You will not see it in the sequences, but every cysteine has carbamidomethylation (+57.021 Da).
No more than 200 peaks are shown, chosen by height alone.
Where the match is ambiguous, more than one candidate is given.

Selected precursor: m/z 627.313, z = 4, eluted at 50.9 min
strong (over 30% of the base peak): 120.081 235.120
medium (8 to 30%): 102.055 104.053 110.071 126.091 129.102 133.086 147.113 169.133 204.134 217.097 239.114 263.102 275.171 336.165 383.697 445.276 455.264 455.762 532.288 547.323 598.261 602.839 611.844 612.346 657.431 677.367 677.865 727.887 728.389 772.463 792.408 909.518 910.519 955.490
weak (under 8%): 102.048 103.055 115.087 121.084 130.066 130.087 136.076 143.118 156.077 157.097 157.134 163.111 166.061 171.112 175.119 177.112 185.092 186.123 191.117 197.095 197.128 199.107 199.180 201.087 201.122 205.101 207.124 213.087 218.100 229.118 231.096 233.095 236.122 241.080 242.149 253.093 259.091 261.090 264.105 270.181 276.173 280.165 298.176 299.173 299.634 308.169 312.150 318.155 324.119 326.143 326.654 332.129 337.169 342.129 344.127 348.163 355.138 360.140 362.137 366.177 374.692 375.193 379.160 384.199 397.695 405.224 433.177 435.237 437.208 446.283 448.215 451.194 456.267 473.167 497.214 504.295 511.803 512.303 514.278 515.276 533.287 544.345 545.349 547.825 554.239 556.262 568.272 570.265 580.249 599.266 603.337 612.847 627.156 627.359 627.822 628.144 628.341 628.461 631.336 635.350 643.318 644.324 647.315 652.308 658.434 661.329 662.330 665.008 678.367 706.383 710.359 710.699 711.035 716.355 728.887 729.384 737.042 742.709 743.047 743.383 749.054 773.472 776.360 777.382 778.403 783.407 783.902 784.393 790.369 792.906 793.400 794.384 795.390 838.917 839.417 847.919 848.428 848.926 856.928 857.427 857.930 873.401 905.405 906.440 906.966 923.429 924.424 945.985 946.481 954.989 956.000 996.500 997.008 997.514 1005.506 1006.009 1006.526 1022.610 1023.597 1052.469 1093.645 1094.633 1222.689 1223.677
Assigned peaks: {"102.06": "Imm-E", "104.05": "Imm-M", "110.07": "Imm-H", "120.08": "Imm-F", "121.08": "Imm-F isotope", "126.09": "Imm-K(ac)-NH3", "129.10": "y1-H2O", "130.09": "y1-NH3", "143.12": "Imm-K(ac)", "147.11": "y1", "169.13": "PV-CO internal", "171.11": "TP-CO internal", "185.09": "DP-CO internal", "186.12": "y2-H2O", "197.13": "PV internal", "199.11": "TP internal", "201.09": "EA internal", "201.12": "VE-CO internal", "204.13": "y2", "205.10": "TM-CO internal", "207.12": "PH-CO internal", "213.09": "DP internal", "229.12": "VE internal", "231.10": "ET internal", "233.10": "TM internal", "235.12": "PH internal", "236.12": "PH internal isotope", "239.11": "HT internal", "241.08": "EE-H2O internal", "242.15": "K(ac)A internal", "253.09": "HD internal", "259.09": "EE internal", "261.09": "ME internal", "263.10": "b2", "264.11": "b2 isotope", "270.18": "VK(ac) internal", "275.17": "y3", "276.17": "y3 isotope", "280.17": "TPV-H2O internal", "298.18": "TPV internal", "299.17": "K(ac)AG internal", "299.63": "b5(2+)", "318.16": "PHT-H2O internal", "332.13": "MEA internal", "336.17": "PHT internal", "337.17": "PHT internal isotope", "342.13": "EET-H2O internal", "344.13": "ETM-H2O internal", "348.16": "b6(2+)", "360.14": "EET internal", "362.14": "ETM internal", "366.18": "LHD internal", "397.70": "b7(2+)", "433.18": "TMEA internal", "435.24": "HTPV internal", "445.28": "y4", "446.28": "y4 isotope", "451.19": "DPHT internal", "455.26": "y8(2+)", "455.76": "y8(2+) isotope", "456.27": "y8(2+) 2nd isotope", "497.21": "b4", "511.80": "y9(2+)", "512.30": "y9(2+) isotope", "532.29": "PHTPV internal", "533.29": "PHTPV internal isotope", "544.35": "y5", "545.35": "y5 isotope", "547.32": "y10(2+)", "547.83": "y10(2+) isotope", "556.26": "PVEET internal", "570.27": "a5", "580.25": "b5-H2O", "598.26": "b5", "599.27": "b5 isotope", "602.84": "y11-H2O(2+)", "603.34": "y11-H2O(2+) isotope", "611.84": "y11(2+)", "612.35": "y11(2+) isotope", "612.85": "y11(2+) 2nd isotope", "657.43": "y6", "658.43": "y6 isotope", "661.33": "PHTPVE internal", "662.33": "PHTPVE internal isotope", "677.37": "y12(2+)", "677.87": "y12(2+) isotope", "678.37": "y12(2+) 2nd isotope", "727.89": "y13(2+)", "728.39": "y13(2+) isotope", "728.89": "y13(2+) 2nd isotope", "729.38": "y13(2+) 3rd isotope", "772.46": "y7", "773.47": "y7 isotope", "783.41": "y14-H2O(2+)", "783.90": "y14-NH3(2+)", "792.41": "y14(2+)", "792.91": "y14(2+) isotope", "794.38": "b7", "795.39": "b7 isotope", "847.92": "y15-H2O(2+)", "848.43": "y15-H2O(2+) isotope", "848.93": "y15-H2O(2+) 2nd isotope", "856.93": "y15(2+)", "857.43": "y15(2+) isotope", "857.93": "y15(2+) 2nd isotope", "905.41": "b8-H2O", "909.52": "y8", "910.52": "y8 isotope", "923.43": "b8", "945.99": "y17-H2O(2+)", "946.48": "y17-H2O(2+) isotope", "954.99": "y17(2+)", "955.49": "y17(2+) isotope", "956.00": "y17(2+) 2nd isotope", "996.50": "y18-H2O(2+)", "997.01": "y18-H2O(2+) isotope", "997.51": "y18-H2O(2+) 2nd isotope", "1005.51": "y18(2+)", "1006.01": "y18(2+) isotope", "1022.61": "y9", "1052.47": "b9", "1093.65": "y10", "1222.69": "y11"}
Peptide call: FDPHTPVEETMEALHDLVK(ac)AGK
Match confidence: 0.99
Modifications: acetylation on K19 | Formula: C111H172N28O36S | Intensity explained: 78% | Cleavages seen: 19 of 21 | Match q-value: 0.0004 | Protein match: Oxidoreductase (SCO0769, Q8CK46) | Protein's organism: Streptomyces coelicolor

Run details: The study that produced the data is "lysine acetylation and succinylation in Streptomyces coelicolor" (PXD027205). Taxonomy: Streptomyces coelicolor. The study maps lysine acetylation and succinylation in Streptomyces coelicolor and tests how deleting the sirtuin-type deacylases CobB1 and CobB2 changes them. Wild type was profiled for the acetylome, and wild type, ∆SccobB1 and ∆SccobB2 were quantified in three biological replicates after antibody enrichment of acetylated or succinylated peptides. Recorded for this sample: strain: M145; material: mycelium cells; medium: TSB with 50 mM glucose; time: log phase, 2 days. Proteins were cut into peptides with trypsin. Note that the data were acquired on Q Exactive HF-X with HCD fragmentation.